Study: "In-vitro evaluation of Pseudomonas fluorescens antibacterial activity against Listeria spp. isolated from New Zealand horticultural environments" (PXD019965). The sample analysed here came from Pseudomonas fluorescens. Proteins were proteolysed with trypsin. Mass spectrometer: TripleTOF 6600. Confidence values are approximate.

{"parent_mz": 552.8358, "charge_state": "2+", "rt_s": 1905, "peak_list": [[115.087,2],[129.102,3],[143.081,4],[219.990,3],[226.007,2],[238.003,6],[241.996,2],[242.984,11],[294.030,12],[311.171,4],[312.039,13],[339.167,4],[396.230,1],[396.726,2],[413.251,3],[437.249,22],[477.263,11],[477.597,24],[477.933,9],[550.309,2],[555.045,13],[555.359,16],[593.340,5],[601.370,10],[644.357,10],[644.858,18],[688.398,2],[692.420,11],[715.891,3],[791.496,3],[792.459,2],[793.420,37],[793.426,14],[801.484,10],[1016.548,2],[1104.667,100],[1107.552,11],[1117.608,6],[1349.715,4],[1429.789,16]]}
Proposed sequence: GQKVHPIGIR
ID confidence: fairly confident
Calculated monoisotopic mass: 1103.6564 Da | Error: +0.6 ppm | Bond coverage: 3 of 9 | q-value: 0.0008 | Species: Pseudomonas fluorescens | Order not fixed by the main ion series: G1-K3, P6-R10
Marked peaks: {"p": 1104.667, "y5": 555.359, "y6": 692.420, "y7": 791.496, "b4": 413.251, "b5": 550.309}